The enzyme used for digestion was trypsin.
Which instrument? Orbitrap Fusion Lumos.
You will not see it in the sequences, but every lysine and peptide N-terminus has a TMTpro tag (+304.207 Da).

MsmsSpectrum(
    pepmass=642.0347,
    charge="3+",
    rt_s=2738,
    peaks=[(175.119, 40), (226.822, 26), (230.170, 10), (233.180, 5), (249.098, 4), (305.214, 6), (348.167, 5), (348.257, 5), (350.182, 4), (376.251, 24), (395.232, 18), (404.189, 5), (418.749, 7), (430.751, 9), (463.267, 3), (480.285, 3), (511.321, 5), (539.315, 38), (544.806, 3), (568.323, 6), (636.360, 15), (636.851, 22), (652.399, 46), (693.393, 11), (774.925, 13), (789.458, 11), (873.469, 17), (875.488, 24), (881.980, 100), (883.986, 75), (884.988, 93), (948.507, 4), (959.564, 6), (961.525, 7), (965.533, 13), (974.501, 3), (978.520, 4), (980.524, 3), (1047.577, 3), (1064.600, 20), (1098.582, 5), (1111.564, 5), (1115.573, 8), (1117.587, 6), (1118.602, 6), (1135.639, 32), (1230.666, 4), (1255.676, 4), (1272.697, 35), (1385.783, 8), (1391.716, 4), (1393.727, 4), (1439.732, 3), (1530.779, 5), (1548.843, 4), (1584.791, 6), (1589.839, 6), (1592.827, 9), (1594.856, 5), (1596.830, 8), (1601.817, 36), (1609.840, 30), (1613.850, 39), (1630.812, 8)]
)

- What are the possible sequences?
    AYIHAVEKNDR | 0.99

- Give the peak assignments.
  175.119: y1
305.214: whole tag
348.257: a1
376.251: b1
395.232: b4²⁺
404.189: y3
418.749: y4²⁺
430.751: b5²⁺
480.285: b6²⁺
511.321: a2
539.315: b2
544.806: b7²⁺
568.323: y7²⁺
636.360: prec-NH3³⁺
636.851: y8²⁺
652.399: b3
693.393: y9²⁺
774.925: y10²⁺
789.458: b4
875.488: b10²⁺
948.507: y5-NH3
959.564: b6
965.533: y5
1047.577: y6-NH3
1064.600: y6
1118.602: y7-NH3
1135.639: y7
1255.676: y8-NH3
1272.697: y8
1385.783: y9
1548.843: y10

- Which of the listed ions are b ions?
  b1, b2, b3, b4, b5, b6, b7 and b10.